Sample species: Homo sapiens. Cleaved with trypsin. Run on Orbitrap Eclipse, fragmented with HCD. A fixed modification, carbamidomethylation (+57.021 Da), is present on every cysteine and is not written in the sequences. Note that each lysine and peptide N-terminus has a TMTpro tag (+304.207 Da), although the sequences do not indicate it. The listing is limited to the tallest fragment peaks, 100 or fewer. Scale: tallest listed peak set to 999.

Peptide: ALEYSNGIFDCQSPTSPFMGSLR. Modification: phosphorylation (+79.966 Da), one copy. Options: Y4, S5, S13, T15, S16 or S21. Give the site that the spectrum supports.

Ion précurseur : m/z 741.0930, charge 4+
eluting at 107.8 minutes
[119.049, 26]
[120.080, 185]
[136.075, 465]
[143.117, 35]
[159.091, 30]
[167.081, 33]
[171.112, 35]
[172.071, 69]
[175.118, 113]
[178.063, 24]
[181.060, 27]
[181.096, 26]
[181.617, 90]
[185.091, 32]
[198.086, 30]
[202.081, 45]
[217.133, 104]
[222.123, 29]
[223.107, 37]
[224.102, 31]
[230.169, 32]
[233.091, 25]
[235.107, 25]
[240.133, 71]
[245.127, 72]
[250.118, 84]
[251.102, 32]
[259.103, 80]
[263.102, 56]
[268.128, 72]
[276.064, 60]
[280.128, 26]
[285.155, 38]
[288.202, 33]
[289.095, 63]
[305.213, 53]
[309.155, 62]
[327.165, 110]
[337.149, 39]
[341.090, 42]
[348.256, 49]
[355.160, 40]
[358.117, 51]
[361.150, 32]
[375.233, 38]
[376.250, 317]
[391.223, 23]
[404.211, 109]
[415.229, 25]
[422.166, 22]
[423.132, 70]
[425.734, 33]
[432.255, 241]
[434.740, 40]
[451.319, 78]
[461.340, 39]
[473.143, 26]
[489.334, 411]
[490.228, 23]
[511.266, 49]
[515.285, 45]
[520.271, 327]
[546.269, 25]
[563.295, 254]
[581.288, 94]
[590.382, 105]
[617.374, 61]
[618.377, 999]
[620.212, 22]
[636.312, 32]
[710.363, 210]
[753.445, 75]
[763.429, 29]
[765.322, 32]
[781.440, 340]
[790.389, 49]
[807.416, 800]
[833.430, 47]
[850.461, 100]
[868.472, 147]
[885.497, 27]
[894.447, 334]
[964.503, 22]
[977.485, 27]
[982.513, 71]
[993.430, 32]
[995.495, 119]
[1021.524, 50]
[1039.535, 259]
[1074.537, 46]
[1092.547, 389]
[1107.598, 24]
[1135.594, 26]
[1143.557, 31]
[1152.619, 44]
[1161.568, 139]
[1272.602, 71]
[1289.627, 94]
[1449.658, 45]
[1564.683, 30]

Assigned site S13: ALEYSNGIFDCQS[Phospho]PTSPFMGSLR. The fragment evidence, y9 at 995.495 and y10 at 1092.547, agrees with S13 but not with T15. S13 accounts for y8 at 894.447, y9 at 995.495 and y10 at 1092.547, which S16 cannot do. Fits S13, not S5: b5 at 868.472, b6 at 982.513 and b7 at 1039.535.

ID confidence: 0.99
Peaks accounted for:
ion	m/z
b3	618.38
y7	807.42
imm Y	136.08
b2	489.33
y10	1092.55
b4	781.44
y8	894.45
b1	376.25
b7	1039.54
y5	563.30
y4	432.26
y6	710.36
imm F	120.08
b5	868.47
y11-H3PO4	1161.57
y9	995.50
y1	175.12
y7^2	404.21
a3	590.38
int PF-CO	217.13
b5-H2O	850.46
y11-H3PO4^2	581.29
y12-H3PO4	1289.63
int SNG	259.10
a4	753.45
int PF	245.13
b6	982.51
int FDC	423.13
int NG	172.07
int CQ	289.10
int DC	276.06
int FD	263.10
intact tag	305.21
b7-H2O	1021.52
a1	348.26
y7-NH3	790.39
y10-H2O	1074.54
int SN	202.08
y13-H3PO4	1449.66
b8	1152.62
a2	461.34
int NGI	285.16
y3	375.23
int YS-CO	223.11
int GI-CO	143.12
int GI	171.11
int SP-H2O	167.08
y2	288.20
int SP	185.09
y13-H2O^2	765.32
int YS	251.10
y14-H3PO4	1564.68
b4-H2O	763.43
y9-H2O	977.49
b8-NH3	1135.59
y5-NH3	546.27
int FD-CO	235.11
int YS-H2O	233.09
y4-NH3	415.23
int YSNG	422.17
b6-H2O	964.50